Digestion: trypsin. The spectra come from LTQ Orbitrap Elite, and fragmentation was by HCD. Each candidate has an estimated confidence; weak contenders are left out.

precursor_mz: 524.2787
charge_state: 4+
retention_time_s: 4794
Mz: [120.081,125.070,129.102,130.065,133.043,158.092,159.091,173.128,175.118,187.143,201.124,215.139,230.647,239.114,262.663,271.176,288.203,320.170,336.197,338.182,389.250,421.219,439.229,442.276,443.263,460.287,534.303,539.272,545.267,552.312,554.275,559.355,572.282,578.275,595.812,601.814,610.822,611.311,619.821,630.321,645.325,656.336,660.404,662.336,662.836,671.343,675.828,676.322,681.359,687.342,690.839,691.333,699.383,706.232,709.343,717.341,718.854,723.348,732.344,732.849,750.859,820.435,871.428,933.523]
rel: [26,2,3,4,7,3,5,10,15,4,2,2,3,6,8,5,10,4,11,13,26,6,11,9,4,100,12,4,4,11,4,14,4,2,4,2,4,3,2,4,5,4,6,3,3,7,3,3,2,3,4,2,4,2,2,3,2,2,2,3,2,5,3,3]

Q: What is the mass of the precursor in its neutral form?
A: Using (m/z − 1.00728) × 4, the mass is 2093.086 Da.

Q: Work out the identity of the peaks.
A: 175.118: y1 | 288.203: y2 | 389.250: y3 | 460.287: y4 | 230.647: y4++ | 559.355: y5 | 660.404: y6 | 820.435: y7 | 933.523: y8 | 201.124: b2 | 338.182: b3 | 439.229: b4 | 552.312: b5 | 699.383: b6 | 871.428: b8 | 158.092: y1-NH3 | 271.176: y2-NH3 | 442.276: y4-H2O | 443.263: y4-NH3 | 320.170: b3-H2O | 421.219: b4-H2O | 534.303: b5-H2O | 572.282: b9-H2O++ | 709.343: b11-NH3++ | 173.128: a2 | 187.143: int. TL-CO | 215.139: int. TL | 239.114: int. HT | 120.081: imm F | 133.043: imm C(cam)

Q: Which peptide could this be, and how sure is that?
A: SLHTLFGDK(+162.05)LC(+57.02)TVATLR - 90%

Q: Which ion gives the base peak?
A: What appears at m/z 460.287 is y4, namely the last 4 residues (ATLR), charge 1+.

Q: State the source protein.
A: Albumin (ALB, P02768), residues 89 to 105.

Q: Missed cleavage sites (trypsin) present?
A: There are none.